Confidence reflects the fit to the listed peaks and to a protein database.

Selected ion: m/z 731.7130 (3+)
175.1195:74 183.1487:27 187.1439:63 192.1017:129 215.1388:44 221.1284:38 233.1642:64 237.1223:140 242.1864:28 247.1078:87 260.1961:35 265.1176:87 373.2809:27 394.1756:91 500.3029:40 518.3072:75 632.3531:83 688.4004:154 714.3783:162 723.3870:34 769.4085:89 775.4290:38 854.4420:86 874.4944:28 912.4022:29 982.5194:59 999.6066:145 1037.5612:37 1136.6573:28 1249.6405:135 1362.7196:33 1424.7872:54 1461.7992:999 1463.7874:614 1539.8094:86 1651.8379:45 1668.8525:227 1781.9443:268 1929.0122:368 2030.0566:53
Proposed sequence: YTFIEDC(+57.02)KHPESVTILIK
Conf.: very high
Alternative assignments: n/a
Mods: carbamidomethylation on C7
Molecular formula: C100H157N23O30S
Mass error: -0.7 ppm
Share of listed intensity explained: 38%
Cleavages seen: 10 of 17
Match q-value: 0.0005
Organism: Nematostella vectensis
Observed mass: 2192.117 Da
Stretches of unproven order: C7-K8, P10-I15, I17-K18
Explained peaks:
187.1439  y3²⁺
237.1223  a2
242.1864  y2-H2O
247.1078  b2-H2O
260.1961  y2
265.1176  b2
373.2809  y3
394.1756  b3-H2O
500.3029  y9²⁺
999.6066  y9
1136.6573  y10
1424.7872  y12
1539.8094  y13
1651.8379  y14-NH3
1668.8525  y14
1781.9443  y15
1929.0122  y16
2030.0566  y17

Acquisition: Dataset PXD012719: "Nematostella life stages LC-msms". Origin (species): Nematostella vectensis. The proteins had been digested by trypsin. The mass spectrometer used for acquisition was Q Exactive. Fragment peaks have been charge-reduced to 1+ wherever their charge could be determined.